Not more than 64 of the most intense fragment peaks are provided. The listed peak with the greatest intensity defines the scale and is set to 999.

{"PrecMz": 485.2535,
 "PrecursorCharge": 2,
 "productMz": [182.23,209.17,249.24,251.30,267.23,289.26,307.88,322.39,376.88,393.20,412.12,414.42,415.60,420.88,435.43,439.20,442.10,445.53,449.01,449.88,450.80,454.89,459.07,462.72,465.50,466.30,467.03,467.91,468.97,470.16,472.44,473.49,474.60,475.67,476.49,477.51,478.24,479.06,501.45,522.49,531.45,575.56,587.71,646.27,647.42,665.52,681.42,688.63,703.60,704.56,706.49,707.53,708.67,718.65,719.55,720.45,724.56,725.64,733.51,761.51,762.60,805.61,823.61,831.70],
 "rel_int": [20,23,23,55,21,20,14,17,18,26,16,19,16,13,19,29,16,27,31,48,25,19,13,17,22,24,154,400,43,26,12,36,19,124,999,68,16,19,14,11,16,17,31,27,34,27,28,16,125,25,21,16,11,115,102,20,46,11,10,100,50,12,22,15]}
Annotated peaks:
703.60	y7
267.23	b2
724.56	b7
249.24	b2-H2O
706.49	b7-H2O
704.56	y7 M+1
725.64	b7 M+1
First choice: EHGAVTEVK
ID confidence: confident
Also possible: none found
Molecular formula: C41H68N12O15 | Monoisotopic mass: 968.4927 Da | Precursor mass error: -0.3 ppm | Matched intensity: 8% | Cleavages seen: 2 of 8 | Precursor neutral mass: 968.492 Da

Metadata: Sample: Selaginella moellendorffii. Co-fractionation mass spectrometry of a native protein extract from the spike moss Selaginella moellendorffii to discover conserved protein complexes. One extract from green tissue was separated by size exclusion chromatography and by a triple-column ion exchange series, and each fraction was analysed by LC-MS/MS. Sample details: run type: fraction series; material: green tissue; extract: native protein extract, size exclusion chromatography; fraction: SEC fraction 23. Proteolytic enzyme: trypsin. MS/MS acquired on Orbitrap Fusion Lumos. The fragment scans are low resolution (about ±0.5 m/z).